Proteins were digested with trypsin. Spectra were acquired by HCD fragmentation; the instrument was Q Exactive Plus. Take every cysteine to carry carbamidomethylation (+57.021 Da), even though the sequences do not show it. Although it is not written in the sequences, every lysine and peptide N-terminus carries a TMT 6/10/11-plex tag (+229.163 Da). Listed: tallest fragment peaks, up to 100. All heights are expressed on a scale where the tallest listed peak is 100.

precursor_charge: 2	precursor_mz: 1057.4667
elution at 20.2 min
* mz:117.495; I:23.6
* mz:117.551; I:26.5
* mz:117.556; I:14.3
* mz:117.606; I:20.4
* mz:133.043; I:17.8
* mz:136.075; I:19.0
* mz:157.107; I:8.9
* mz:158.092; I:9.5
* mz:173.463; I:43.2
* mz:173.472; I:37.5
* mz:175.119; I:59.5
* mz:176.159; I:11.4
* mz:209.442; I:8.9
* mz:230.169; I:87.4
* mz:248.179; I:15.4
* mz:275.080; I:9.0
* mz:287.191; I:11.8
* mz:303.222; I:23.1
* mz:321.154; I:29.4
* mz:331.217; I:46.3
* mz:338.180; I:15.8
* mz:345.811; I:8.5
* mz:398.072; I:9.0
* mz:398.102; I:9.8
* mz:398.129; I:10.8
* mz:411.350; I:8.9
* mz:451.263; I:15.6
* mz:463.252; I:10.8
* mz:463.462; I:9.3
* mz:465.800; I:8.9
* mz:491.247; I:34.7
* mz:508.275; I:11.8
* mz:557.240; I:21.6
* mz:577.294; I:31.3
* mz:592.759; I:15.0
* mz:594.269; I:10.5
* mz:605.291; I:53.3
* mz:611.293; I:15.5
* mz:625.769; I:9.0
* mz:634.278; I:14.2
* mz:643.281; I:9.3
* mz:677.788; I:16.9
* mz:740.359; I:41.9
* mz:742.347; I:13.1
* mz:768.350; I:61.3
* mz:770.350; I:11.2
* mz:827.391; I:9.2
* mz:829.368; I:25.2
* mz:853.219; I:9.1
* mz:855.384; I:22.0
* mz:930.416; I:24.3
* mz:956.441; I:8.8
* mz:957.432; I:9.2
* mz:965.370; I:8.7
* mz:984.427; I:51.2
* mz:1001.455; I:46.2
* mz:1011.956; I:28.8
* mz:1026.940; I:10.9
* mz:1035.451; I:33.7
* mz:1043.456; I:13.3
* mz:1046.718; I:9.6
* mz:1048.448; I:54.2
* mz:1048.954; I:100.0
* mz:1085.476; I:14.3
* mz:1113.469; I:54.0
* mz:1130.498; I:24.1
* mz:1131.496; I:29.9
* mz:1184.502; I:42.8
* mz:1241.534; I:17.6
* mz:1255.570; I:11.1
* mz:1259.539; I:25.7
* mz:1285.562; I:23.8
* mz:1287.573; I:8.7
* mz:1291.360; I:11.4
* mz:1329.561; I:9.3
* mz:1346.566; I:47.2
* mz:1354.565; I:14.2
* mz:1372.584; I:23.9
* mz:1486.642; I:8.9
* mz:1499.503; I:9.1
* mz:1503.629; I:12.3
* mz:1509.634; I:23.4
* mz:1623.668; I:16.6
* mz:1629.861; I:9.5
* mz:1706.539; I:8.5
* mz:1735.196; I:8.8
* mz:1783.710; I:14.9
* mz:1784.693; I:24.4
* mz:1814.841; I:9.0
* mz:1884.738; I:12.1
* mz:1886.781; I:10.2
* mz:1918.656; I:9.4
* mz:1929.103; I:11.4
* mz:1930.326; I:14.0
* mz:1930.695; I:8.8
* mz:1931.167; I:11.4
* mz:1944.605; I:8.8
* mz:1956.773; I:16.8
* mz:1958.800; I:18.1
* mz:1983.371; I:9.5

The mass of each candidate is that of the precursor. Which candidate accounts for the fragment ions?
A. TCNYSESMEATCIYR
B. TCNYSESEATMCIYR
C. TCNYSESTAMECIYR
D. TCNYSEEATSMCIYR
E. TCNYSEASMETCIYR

D - TCNYSEEATSMCIYR. Matching the b and y ions to the spectrum gives 18 for A, 20 for B, 18 for C, 25 for D and 17 for E.

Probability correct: 0.90
Identified fragments:
imm C(cam) 133.043
imm Y 136.075
y1-H2O 157.107
y1-NH3 158.092
y1 175.119
tag ion 230.169
CN internal 275.080
a1 303.222
y2-NH3 321.154
b1 331.217
y2 338.180
y3 451.263
a2 463.252
b2 491.247
y9-NH3 2+ 557.240
a3 577.294
y4-NH3 594.269
b3 605.291
y4 611.293
a4 740.359
y5 742.347
b4 768.350
a5 827.391
y6 829.368
b5 855.384
y7 930.416
b6 984.427
y8 1001.455
prec-H2O 2+ 1048.448
prec-NH3 2+ 1048.954
a7 1085.476
b7 1113.469
y9 1130.498
y9 13C 1131.496
b8 1184.502
y10-H2O 1241.534
y10 1259.539
b9 1285.562
y11-NH3 1329.561
y11 1346.566
b10-H2O 1354.565
b10 1372.584
b11 1503.629
y12 1509.634
y13 1623.668
y14 1783.710